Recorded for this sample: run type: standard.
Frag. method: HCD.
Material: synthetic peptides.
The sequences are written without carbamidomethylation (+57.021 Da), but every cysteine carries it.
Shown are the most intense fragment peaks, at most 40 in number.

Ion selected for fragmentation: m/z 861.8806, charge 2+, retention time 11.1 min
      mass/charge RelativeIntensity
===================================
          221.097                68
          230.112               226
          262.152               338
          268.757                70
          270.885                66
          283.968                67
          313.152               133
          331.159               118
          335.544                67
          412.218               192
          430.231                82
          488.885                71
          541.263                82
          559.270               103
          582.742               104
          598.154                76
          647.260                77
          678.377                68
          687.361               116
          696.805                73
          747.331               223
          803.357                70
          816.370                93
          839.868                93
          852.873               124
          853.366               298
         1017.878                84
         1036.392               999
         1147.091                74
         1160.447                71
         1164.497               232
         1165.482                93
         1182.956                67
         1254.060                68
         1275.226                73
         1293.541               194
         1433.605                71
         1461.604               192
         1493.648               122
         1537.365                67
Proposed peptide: TQTVEKPCNCQDSR
Probability correct: 90%
Close rivals: n/a
PTMs: only the fixed ones
Molecular formula: C66H111N23O27S2
Theoretical neutral mass: 1721.7461 Da
Intensity explained: 74%
Measured neutral mass: 1721.747 Da
Order taken from the database: T1-Q2, P7-D12, S13-R14
Labelled peaks: 230.11 [b2], 262.15 [y2], 313.15 [b3-H2O], 331.16 [b3], 412.22 [b4-H2O], 430.23 [b4], 541.26 [b5-H2O], 559.27 [b5], 582.74 [y9^2], 647.26 [y10^2], 687.36 [b6], 696.81 [y11^2], 747.33 [y12^2], 852.87 [precursor-H2O^2], 853.37 [precursor-NH3^2], 1036.39 [y8], 1164.50 [y9], 1293.54 [y10], 1433.61 [a12], 1461.60 [b12], 1493.65 [y12]